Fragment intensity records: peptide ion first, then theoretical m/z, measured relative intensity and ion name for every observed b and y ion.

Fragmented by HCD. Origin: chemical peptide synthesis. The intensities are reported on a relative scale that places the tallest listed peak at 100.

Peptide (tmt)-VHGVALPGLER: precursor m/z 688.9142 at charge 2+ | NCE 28
(175.119,53.0) (y1)
(304.162,4.0) (y2)
(329.239,72.0) (b1)
(347.216,19.0) (b5²⁺)
(403.758,8.0) (b6²⁺)
(466.298,28.0) (b2)
(474.267,2.0) (y4)
(480.795,7.0) (b8²⁺)
(523.319,21.0) (b3)
(524.799,22.0) (y10²⁺)
(571.320,30.0) (y5)
(622.387,25.0) (b4)
(684.404,7.0) (y6)
(693.424,41.0) (b5)
(755.441,25.0) (y7)
(806.509,37.0) (b6)
(854.509,17.0) (y8)
(911.531,66.0) (y9)
(960.583,6.0) (b8)
(1048.590,100.0) (y10)
(1202.709,16.0) (b10)

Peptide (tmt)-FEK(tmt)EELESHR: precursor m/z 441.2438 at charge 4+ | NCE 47
(156.593,16.0) (y2²⁺)
(175.119,100.0) (y1)
(200.109,6.0) (y3²⁺)
(312.178,24.0) (y2)
(321.172,2.0) (y5²⁺)
(377.239,61.0) (b1)
(399.210,65.0) (y3)
(432.273,65.0) (b3²⁺)
(450.215,6.0) (y7²⁺)
(496.794,47.0) (b4²⁺)
(506.281,53.0) (b2)
(528.253,40.0) (y4)
(561.316,18.0) (b5²⁺)
(641.337,9.0) (y5)
(770.379,2.0) (y6)

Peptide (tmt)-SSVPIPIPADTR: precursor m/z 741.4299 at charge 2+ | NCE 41
(175.119,20.0) (y1)
(276.167,100.0) (y2)
(317.202,17.0) (b1)
(391.194,2.0) (y3)
(404.234,50.0) (b2)
(503.303,45.0) (b3)
(559.283,10.0) (y5)
(600.355,8.0) (b4)
(713.440,18.0) (b5)
(769.420,12.0) (y7)
(810.492,1.0) (b6)
(882.504,1.0) (y8)
(923.576,2.0) (b7)
(979.557,17.0) (y9)
(1078.625,1.0) (y10)
(1165.658,2.0) (y11)